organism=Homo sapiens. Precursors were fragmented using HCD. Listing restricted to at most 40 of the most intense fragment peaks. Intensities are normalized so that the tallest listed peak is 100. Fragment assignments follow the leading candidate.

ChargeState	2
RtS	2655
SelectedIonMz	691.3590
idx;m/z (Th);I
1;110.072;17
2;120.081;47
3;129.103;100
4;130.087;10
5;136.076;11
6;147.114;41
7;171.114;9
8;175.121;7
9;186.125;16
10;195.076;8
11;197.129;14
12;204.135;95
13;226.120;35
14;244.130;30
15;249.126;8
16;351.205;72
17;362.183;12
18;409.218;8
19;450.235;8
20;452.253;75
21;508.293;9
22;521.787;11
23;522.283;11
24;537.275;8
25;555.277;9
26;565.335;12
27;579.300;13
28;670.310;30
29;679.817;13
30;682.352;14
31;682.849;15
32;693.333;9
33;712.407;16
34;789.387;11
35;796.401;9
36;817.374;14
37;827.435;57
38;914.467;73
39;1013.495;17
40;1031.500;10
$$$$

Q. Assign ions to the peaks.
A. 147.11 y1 +K, 204.14 y2 +G, 351.21 y3 +F, 452.25 y4 +T, 565.34 y5 +I, 712.41 y6 +F, 827.44 y7 +D, 914.47 y8 +S, 521.79 y9^2+ +K, 579.30 y10^2+ +D, 555.28 b5, 670.31 b6 +D, 817.37 b7 +F, 129.10 y1-H2O, 130.09 y1-NH3, 186.13 y2-H2O, 450.24 b4-H2O, 537.28 b5-H2O, 1013.50 b9-H2O, 197.13 a2, 789.39 a7, 682.35 parent-H2O^2+, 682.85 parent-NH3^2+, 244.13 internal-DK, 249.13 internal-TF, 120.08 imm. F

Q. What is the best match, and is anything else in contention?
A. [Gln->pyro-Glu]-QIDKSDFITFGK
ID confidence: very high
Not ruled out: n/a